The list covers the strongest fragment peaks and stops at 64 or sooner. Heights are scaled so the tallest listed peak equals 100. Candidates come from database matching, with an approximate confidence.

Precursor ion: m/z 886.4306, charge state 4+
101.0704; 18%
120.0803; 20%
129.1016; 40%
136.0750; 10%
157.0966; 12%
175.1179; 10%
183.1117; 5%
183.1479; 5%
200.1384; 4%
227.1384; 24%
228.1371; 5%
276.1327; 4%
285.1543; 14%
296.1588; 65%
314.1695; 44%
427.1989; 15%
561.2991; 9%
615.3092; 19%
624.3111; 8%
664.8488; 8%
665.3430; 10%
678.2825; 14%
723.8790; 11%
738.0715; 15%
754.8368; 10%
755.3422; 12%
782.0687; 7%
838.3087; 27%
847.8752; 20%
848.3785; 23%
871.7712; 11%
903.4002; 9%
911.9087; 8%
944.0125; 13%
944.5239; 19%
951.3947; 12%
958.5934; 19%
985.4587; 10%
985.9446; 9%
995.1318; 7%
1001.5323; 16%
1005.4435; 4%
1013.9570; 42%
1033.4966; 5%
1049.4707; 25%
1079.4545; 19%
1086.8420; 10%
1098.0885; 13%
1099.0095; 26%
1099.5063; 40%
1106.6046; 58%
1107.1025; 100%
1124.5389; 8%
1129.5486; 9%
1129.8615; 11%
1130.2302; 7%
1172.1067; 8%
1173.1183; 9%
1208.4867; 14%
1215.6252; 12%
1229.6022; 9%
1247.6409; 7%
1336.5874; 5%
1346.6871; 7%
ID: GVQYLNEIKDSVVAGFQWATKEGALC[Carbamidomethyl]EENMR
Confidence: 99%
Modifications: carbamidomethylation on C26; Calculated mass: 3541.6970 Da; Explained intensity: 51%; Bonds covered: 18 of 30; Organism: Homo sapiens
Fragment matches:
- 1013.9570: y(17)++
- 129.1016: a(2)
- 1099.5063: y(19)++ iso1
- 838.3087: y(6)
- 1099.0095: y(19)++
- 1049.4707: y(18)++
- 848.3785: y(14)++ iso1
- 847.8752: y(14)++
- 120.0803: immonium F
- 615.3092: b(11)-H2O++
- 1079.4545: y(9)
- 101.0704: immonium Q
- 285.1543: b(3)
- 1208.4867: y(10)
- 678.2825: y(5)
- 157.0966: b(2)
- 755.3422: y(13)++ iso1
- 951.3947: y(7)
- 754.8368: y(13)++
- 665.3430: b(12)-NH3++
- 1086.8420: y(28)+++
- 985.4587: y(16)++
- 175.1179: y(1)
- 136.0750: immonium Y
- 1129.5486: y(29)+++
- 1229.6022: b(11)-H2O
- 561.2991: b(5)
- 903.4002: y(15)-NH3++
- 624.3111: b(11)++
- 911.9087: y(15)++
- 664.8488: b(12)-H2O++
- 1346.6871: b(12)
- 1247.6409: b(11)
- 1336.5874: y(11)
- 1005.4435: y(17)-NH3++
- 276.1327: internal FQ

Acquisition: Biological source: Homo sapiens. Experimental condition: material: UPS1 protein standard spike-in; dose: 100 fmol UPS1; method: Q Exactive shotgun LC-MS/MS. Protease: trypsin. Fragmentation mode: HCD.